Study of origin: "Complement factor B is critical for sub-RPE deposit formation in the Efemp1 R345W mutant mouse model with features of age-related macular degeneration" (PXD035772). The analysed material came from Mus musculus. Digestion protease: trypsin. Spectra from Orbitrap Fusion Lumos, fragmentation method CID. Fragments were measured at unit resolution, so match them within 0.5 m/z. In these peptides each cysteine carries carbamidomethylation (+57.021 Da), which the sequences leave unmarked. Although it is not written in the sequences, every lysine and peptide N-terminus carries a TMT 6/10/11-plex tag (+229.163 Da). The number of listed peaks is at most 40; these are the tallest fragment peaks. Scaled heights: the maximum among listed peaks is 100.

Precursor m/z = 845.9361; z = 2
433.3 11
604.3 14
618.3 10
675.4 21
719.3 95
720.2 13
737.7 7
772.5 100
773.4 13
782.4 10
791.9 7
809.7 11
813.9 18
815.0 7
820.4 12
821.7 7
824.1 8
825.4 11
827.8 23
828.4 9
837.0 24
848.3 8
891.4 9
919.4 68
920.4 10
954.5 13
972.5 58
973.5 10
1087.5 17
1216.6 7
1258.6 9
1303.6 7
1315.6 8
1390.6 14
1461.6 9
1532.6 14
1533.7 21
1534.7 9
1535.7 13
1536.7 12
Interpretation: ASSEDEAPGGQGK (high)
Mods: only the fixed ones
Elemental formula: C64[13C]8H117N17[15N]2O27
Theoretical neutral mass: 1689.8575 Da
Precursor mass error: +0.1 ppm
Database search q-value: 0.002
From protein: Retinoic acid receptor gamma (Rarg, P18911)
Protein's organism: Mus musculus
Neutral mass: 1689.858 Da
Fragment annotation:
433.3 11 y2
604.3 14 b4
618.3 10 y4
675.4 21 y5
719.3 95 b5
720.2 13 b5 13C
737.7 7 n/a
772.5 100 y6
773.4 13 y6 13C
782.4 10 n/a
791.9 7 n/a
809.7 11 n/a
813.9 18 n/a
815.0 7 n/a
820.4 12 a6
821.7 7 n/a
824.1 8 n/a
825.4 11 y7-H2O
827.8 23 n/a
828.4 9 n/a
837.0 24 parent-H2O^2
848.3 8 b6
891.4 9 a7
919.4 68 b7
920.4 10 b7 13C
954.5 13 y8-H2O
972.5 58 y8
973.5 10 y8 13C
1087.5 17 y9
1216.6 7 y10
1258.6 9 b11
1303.6 7 y11
1315.6 8 b12
1390.6 14 y12
1461.6 9 n/a
1532.6 14 n/a
1533.7 21 n/a
1534.7 9 n/a
1535.7 13 n/a
1536.7 12 n/a